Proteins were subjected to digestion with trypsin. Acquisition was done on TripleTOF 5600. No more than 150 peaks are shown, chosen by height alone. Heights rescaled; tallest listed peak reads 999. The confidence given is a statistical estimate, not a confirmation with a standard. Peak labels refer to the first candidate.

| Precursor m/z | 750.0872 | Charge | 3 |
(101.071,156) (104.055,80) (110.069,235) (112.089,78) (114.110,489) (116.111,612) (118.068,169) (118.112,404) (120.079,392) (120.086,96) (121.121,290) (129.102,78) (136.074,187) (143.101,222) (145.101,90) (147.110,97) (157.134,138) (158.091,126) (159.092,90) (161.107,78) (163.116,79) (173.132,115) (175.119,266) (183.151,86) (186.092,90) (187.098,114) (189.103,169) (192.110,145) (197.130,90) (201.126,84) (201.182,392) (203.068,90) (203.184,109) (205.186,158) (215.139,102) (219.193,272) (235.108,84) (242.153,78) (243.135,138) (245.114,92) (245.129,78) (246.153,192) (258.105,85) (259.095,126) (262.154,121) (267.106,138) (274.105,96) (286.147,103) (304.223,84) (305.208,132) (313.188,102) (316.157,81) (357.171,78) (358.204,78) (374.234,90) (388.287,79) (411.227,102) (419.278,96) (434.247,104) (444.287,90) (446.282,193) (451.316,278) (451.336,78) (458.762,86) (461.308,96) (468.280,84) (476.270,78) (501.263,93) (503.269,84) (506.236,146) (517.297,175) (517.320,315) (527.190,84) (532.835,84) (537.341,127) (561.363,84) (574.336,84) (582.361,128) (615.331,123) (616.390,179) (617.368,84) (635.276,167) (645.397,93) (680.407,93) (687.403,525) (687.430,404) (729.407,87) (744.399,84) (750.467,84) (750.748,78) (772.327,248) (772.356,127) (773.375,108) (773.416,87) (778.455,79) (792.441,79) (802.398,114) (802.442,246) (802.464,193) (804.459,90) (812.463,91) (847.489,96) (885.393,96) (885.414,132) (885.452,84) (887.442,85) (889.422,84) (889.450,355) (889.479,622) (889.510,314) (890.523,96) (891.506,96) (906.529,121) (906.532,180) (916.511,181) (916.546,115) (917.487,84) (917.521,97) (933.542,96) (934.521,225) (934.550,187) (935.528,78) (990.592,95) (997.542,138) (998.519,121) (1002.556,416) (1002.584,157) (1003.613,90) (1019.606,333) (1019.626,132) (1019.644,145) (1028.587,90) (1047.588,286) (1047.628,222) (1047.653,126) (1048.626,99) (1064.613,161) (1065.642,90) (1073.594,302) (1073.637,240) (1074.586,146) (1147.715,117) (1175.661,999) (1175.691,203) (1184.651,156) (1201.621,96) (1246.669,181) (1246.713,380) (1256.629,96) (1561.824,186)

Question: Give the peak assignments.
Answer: [(101.071, "imm Q"), (114.110, "reporter"), (116.111, "reporter"), (118.112, "reporter"), (121.121, "reporter"), (158.091, "y1-NH3+"), (175.119, "y1+"), (262.154, "y2+"), (274.105, "int EGS"), (313.188, "int LQA"), (358.204, "y3-NH3+"), (458.762, "b6-H2O++"), (461.308, "b1+"), (615.331, "b9-NH3++"), (616.390, "y6+"), (680.407, "b10++"), (687.403, "y7+"), (744.399, "precursor-NH3+++"), (773.416, "y16++"), (802.442, "y8+"), (847.489, "b5+"), (889.479, "y9+"), (906.529, "a6+"), (916.511, "b6-H2O+"), (917.487, "b6-NH3+"), (917.521, "b6-H2O+ iso1"), (934.521, "b6+"), (935.528, "b6+ iso1"), (1002.556, "y10+"), (1028.587, "b18-H2O++"), (1047.628, "b7+"), (1048.626, "b7+ iso1"), (1073.594, "y11+"), (1175.661, "b8+"), (1246.713, "b9+"), (1561.824, "b12+")]

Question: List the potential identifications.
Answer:
- [iTRAQ8plex]-RLEGSSLQALSDAVAALSR, probability 99%

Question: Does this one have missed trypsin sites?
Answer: After R1; 1 in total.

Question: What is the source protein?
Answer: Multimerin 2 (MMRN2, A0ABI7WMI4), residues 512 to 530.